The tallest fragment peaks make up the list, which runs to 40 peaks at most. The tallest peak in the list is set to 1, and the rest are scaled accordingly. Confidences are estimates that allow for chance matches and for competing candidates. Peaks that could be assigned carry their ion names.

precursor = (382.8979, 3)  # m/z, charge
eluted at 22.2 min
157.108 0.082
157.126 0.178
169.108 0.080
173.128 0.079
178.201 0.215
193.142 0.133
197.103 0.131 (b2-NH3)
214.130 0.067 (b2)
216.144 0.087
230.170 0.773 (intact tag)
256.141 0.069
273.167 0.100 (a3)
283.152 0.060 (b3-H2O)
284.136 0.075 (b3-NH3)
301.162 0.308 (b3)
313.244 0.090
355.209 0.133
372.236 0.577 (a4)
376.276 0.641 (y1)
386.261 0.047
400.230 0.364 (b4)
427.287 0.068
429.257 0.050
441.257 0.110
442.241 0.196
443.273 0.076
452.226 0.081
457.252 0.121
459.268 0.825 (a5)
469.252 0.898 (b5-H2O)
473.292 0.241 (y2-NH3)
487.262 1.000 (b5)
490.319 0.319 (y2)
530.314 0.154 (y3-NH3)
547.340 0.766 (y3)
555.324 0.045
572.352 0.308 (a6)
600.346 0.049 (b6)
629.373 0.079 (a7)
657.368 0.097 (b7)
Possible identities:
* RGSVSLGNK[+229.1629] (99%)
Modified residues: a TMT 6/10/11-plex tag on K9 | Monoisotopic mass: 1145.6720 Da | Error: -0.1 ppm | Explained intensity: 80% | Cleavages seen: 7 of 8 | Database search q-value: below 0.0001 | Protein match: Sorbitol dehydrogenase (Sord, Q64442) | Location: 167-175 | Stretches of unproven order: R1-G2

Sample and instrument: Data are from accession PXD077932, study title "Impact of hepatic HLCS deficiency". Derived from Mus musculus. Sample details: run type: fraction series; material: liver; genotype: Hlcs floxed; time: 24 h fasted; tmt mix: eGFP-injected control and iCre-injected Hlcs liver knockout; fraction: 20. The protease here was trypsin. Fragmentation by HCD; spectra measured on Orbitrap Fusion Lumos.